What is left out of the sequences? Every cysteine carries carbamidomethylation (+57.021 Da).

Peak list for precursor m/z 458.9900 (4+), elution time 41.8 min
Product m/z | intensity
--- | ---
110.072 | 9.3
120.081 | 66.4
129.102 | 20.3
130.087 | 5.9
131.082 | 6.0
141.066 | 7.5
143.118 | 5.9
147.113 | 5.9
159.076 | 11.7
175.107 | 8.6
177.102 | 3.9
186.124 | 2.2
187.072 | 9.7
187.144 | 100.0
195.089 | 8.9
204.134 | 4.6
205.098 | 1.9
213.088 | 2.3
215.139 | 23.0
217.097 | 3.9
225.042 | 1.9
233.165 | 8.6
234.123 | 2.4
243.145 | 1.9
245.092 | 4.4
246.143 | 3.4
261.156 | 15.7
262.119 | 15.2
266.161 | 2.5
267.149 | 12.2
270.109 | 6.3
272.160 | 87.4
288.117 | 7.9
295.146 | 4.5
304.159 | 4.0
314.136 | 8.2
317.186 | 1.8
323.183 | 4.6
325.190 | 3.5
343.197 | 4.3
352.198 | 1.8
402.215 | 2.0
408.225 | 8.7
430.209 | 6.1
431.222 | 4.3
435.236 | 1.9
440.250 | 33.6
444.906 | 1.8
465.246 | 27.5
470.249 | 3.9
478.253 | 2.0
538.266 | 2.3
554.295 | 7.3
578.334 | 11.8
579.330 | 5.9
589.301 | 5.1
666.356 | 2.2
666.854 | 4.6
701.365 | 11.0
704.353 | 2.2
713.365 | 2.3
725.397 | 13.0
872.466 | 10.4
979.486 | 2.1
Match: TGETIHGHKFFIGFGGK
How sure: 99%
Molecular formula: C86H125N23O22
Precursor error: -3.3 ppm
Cleavages seen: 11 of 16
Source protein: Ribokinase (RBKS, Q9H477)
Order not fixed by the main ion series: T1-G2, T4-I5, H6-K9
Peak annotations:
m/z 120.081: imm F
m/z 465.246: y5
m/z 129.102: y1-H2O
m/z 261.156: y3
m/z 262.119: internal GFG
m/z 725.397: y7
m/z 578.334: y6
m/z 159.076: b2
m/z 872.466: y8
m/z 110.072: imm H
m/z 408.225: y4
m/z 288.117: b3
m/z 141.066: b2-H2O
m/z 270.109: b3-H2O
m/z 131.082: y3++
m/z 147.113: y1
m/z 130.087: y1-NH3
m/z 323.183: internal GHK
m/z 204.134: y2
m/z 470.249: internal GHKF
m/z 713.365: b13++
m/z 666.356: y12++
m/z 186.124: y2-H2O
m/z 704.353: b13-H2O++
m/z 243.145: y3-H2O
m/z 352.198: internal TIH

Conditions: The specimen is from Homo sapiens. Proteins were cut into peptides with trypsin. Peptide fragmentation: HCD.